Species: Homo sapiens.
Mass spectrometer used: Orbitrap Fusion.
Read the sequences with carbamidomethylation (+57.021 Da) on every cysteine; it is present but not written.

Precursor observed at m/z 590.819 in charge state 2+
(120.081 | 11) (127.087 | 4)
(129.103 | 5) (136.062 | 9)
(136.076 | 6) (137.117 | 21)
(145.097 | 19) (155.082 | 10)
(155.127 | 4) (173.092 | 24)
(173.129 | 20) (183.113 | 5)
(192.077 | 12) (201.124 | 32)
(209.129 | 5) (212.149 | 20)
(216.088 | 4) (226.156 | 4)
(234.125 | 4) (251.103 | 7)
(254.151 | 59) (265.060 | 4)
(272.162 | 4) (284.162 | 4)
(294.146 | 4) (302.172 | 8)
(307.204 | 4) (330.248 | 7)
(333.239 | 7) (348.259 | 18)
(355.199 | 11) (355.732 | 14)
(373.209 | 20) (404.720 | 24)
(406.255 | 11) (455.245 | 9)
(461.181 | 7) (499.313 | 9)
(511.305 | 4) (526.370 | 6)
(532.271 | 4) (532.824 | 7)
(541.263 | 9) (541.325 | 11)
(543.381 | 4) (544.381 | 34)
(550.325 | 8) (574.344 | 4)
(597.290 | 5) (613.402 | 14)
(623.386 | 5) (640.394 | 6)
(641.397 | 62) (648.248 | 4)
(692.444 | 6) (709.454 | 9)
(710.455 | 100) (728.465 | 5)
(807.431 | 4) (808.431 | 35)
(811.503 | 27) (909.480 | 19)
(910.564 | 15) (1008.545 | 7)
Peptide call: ATVTPS[Phospho]PVK[Label:13C(6)15N(2)]GK[Label:13C(6)15N(2)]
Conf.: firm
Elemental formula: C36[13C]12H86N9[15N]4O18P; Monoisotopic mass: 1179.6235 Da; Matched intensity: 72%; Backbone bonds with an ion: 7 of 10; Species: Homo sapiens; Observed mass: 1179.623 Da
Interpreted peaks: 155.127 [y1]; 212.149 [y2]; 348.259 [y3]; 544.381 [y5]; 808.431 [y7]; 404.720 [y7(2+)]; 909.480 [y8]; 455.245 [y8(2+)]; 1008.545 [y9]; 173.092 [b2]; 272.162 [b3]; 373.209 [b4]; 137.117 [y1-H2O]; 330.248 [y3-H2O]; 613.402 [y6-H3PO4]; 307.204 [y6-H3PO4(2+)]; 710.455 [y7-H3PO4]; 355.732 [y7-H3PO4(2+)]; 811.503 [y8-H3PO4]; 406.255 [y8-H3PO4(2+)]; 910.564 [y9-H3PO4]; 155.082 [b2-H2O]; 254.151 [b3-H2O]; 355.199 [b4-H2O]; 145.097 [a2]; 173.129 [internal-TV-CO]; 183.113 [internal-TV-H2O]; 201.124 [internal-TV]; 265.060 [internal-PS[Phospho]]; 284.162 [internal-TVT-H2O]; 302.172 [internal-TVT]; 333.239 [internal-PVK[Label:13C(6)15N(2)]]; 461.181 [internal-PS[Phospho]PV]; 597.290 [internal-PS[Phospho]PVK[Label:13C(6)15N(2)]]